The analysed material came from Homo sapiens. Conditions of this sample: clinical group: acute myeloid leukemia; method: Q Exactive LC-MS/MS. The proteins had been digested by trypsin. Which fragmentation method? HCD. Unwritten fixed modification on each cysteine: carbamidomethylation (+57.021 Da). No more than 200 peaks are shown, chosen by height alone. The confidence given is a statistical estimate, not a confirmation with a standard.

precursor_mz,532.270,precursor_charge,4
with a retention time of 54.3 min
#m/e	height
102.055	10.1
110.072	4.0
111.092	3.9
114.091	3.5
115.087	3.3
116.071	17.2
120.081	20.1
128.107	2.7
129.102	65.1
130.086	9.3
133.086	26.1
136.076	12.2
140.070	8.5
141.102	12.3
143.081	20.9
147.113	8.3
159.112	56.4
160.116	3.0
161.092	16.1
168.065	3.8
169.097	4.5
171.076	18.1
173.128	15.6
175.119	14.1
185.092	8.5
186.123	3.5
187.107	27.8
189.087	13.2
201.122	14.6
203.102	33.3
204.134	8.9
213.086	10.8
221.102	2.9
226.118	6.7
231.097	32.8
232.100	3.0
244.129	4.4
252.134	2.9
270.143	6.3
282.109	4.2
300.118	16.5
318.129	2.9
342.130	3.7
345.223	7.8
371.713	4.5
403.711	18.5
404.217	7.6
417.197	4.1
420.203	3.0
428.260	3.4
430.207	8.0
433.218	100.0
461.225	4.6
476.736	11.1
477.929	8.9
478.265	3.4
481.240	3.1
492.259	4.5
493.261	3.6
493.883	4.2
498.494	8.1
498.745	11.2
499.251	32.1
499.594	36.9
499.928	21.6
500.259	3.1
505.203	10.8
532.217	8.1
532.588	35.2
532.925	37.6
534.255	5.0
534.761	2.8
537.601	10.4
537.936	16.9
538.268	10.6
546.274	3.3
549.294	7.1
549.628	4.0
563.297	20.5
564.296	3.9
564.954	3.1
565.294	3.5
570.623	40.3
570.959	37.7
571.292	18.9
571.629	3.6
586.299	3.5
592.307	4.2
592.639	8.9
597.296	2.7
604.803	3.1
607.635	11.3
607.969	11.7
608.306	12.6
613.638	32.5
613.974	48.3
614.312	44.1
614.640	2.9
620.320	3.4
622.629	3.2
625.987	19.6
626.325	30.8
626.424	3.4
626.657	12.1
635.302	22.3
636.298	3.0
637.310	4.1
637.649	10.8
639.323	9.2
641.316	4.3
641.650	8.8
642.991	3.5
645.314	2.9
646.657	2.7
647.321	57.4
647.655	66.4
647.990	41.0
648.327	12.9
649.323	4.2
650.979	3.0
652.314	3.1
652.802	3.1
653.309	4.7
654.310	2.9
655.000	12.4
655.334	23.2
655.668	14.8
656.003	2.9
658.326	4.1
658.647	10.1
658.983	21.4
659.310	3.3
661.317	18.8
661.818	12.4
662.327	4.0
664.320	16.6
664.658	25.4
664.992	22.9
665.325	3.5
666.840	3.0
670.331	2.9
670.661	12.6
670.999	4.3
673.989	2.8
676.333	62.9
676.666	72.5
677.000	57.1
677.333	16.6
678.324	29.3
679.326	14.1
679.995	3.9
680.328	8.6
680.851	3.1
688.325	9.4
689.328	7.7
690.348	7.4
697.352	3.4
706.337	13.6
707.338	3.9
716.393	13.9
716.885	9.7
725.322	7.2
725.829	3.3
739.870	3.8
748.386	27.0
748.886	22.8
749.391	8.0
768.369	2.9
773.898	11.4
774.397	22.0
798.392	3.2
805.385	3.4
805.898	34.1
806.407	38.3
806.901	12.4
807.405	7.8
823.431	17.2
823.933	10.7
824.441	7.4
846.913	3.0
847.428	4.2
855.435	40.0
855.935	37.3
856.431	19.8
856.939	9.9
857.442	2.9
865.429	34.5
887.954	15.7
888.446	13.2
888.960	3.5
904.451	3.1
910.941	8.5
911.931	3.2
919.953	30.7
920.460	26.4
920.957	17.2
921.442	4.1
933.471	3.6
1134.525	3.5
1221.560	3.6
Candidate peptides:
  VSTEVDARLSFDKDAM(ox)VAR 0.99
Monoisotopic mass: 2125.0474 Da
Share of listed intensity explained: 49%
Cleavages seen: 13 of 18
Taxon: Homo sapiens
Neutral mass: 2125.051 Da
Order not fixed by the main ion series: A7-F11, V17-A18
Fragment annotation:
| m/z | ion |
|---|---|
| 102.06 | immonium E |
| 120.08 | immonium F |
| 159.11 | a2 |
| 160.12 | a2 isotope |
| 169.10 | b2-H2O |
| 175.12 | y1 |
| 187.11 | b2 |
| 270.14 | b3-H2O |
| 300.12 | int STE-H2O |
| 318.13 | int STE |
| 345.22 | y3 |
| 371.71 | y7-CH4SO++ |
| 403.71 | y7++ |
| 404.22 | y7++ isotope |
| 417.20 | b4 |
| 428.26 | y4-CH4SO |
| 461.23 | y8++ |
| 492.26 | y4 |
| 537.60 | y14+++ |
| 537.94 | y14+++ isotope |
| 538.27 | y14+++ 2nd isotope |
| 546.27 | y5-NH3 |
| 563.30 | y5 |
| 564.30 | y5 isotope |
| 570.62 | y15+++ |
| 570.96 | y15+++ isotope |
| 571.29 | y15+++ 2nd isotope |
| 571.63 | y15+++ 3rd isotope |
| 613.64 | y16+++ |
| 613.97 | y16+++ isotope |
| 614.31 | y16+++ 2nd isotope |
| 647.32 | y17+++ |
| 647.66 | y17+++ isotope |
| 647.99 | y17+++ 2nd isotope |
| 648.33 | y17+++ 3rd isotope |
| 652.31 | b12-NH3++ |
| 676.33 | y18+++ |
| 676.67 | y18+++ isotope |
| 677.00 | y18+++ 2nd isotope |
| 677.33 | y18+++ 3rd isotope |
| 678.32 | y6 |
| 679.33 | y6 isotope |
| 680.33 | y6 2nd isotope |
| 739.87 | y13-NH3++ |
| 748.39 | y13++ |
| 748.89 | y13++ isotope |
| 749.39 | y13++ 2nd isotope |
| 773.90 | y14-CH4SO++ |
| 805.90 | y14++ |
| 806.41 | y14++ isotope |
| 806.90 | y14++ 2nd isotope |
| 807.41 | y14++ 3rd isotope |
| 823.43 | y15-CH4SO++ |
| 823.93 | y15-CH4SO++ isotope |
| 824.44 | y15-CH4SO++ 2nd isotope |
| 846.91 | y15-NH3++ |
| 855.44 | y15++ |
| 855.94 | y15++ isotope |
| 856.43 | y15++ 2nd isotope |
| 856.94 | y15++ 3rd isotope |
| 857.44 | y8-CH4SO |
| 887.95 | y16-CH4SO++ |
| 910.94 | y16-H2O++ |
| 919.95 | y16++ |
| 920.46 | y16++ isotope |
| 920.96 | y16++ 2nd isotope |
| 921.44 | y8 |